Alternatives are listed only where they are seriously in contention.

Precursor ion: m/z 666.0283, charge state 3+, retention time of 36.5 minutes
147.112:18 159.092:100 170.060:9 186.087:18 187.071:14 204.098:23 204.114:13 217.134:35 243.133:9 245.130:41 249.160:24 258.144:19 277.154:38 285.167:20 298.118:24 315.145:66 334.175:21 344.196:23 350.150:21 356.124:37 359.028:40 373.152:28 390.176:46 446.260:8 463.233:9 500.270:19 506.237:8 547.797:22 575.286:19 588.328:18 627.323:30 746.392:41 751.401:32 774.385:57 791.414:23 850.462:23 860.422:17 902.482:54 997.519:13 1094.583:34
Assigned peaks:
147.112,y1
446.260,y4
588.328,y6
751.401,y7
850.462,y8
997.519,y9
1094.583,y10
547.797,y10++
285.167,b2
627.323,b6
774.385,b7
902.482,b8
500.270,b9++
258.144,y2-H2O
746.392,a7
334.175,internal-VYA
344.196,internal-PFV
Peptide candidates:
1) RQPGSTFKPFVYAAAVEK - very strong, 99%
Precursor mass error: +2.6 ppm
Bond coverage: 10 of 17
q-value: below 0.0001
Species: Caulobacter vibrioides
Precursor neutral mass: 1995.063 Da
Order not fixed by the main ion series: R1-Q2, P3-T6, A15-E17

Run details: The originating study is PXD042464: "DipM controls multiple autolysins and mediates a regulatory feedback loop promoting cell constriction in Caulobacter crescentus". The sample comes from Caulobacter vibrioides. Experimental condition: strain: NA1000 derivative; material: cells; extract: anti-FLAG co-immunoprecipitation after formaldehyde crosslinking. Proteolysis was carried out with trypsin. Fragmentation: HCD; instrument: Q Exactive Plus.